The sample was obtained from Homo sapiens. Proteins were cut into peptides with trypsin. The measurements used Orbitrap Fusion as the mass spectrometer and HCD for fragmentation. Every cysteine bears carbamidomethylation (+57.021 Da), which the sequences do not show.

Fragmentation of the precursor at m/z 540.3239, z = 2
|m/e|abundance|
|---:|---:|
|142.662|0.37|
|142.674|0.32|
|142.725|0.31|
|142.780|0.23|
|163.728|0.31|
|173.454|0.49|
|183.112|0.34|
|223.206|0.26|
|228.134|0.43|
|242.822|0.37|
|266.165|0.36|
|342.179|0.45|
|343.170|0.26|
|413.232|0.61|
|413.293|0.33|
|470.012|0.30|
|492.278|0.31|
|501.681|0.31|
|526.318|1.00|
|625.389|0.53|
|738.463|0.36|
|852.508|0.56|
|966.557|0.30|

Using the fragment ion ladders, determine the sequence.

Since the precursor at m/z 540.3239 has charge 2+, its neutral mass is 1078.633 Da.

y series read C-terminus first; origin at water plus a proton (19.018):
y? 266.165: +247.147 = a gap that this step does not resolve
y? 413.232: +147.067 = F
y? 526.318: +113.086 = L/I
y? 625.389: +99.071 = V
y? 738.463: +113.074 = L/I
y? 852.508: +114.045 = N
y? 966.557: +114.049 = N
Subtracting the last y ion from MH+: 113.08 = L/I

b fragments, read from the N-terminus, starting with one proton (1.007):
b2 228.134: +227.127 = possibly A + R, or L/I + N, or Q + V (order not shown)
b3 342.179: +114.045 = N

Combined: LNNLVLF[247.147]. These steps give only the mass of each gap. Any L could be I.

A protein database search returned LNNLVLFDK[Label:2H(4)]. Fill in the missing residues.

The gap of 247.147 is DK[Label:2H(4)], calculated 247.147.
Total: 1078.632 Da calculated, 1078.633 Da from the precursor.

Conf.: 99%
Marked peaks: 526.318: y4 | 413.232: y3 | 852.508: y7 | 625.389: y5 | 342.179: b3 | 228.134: b2 | 266.165: y2 | 738.463: y6 | 966.557: y8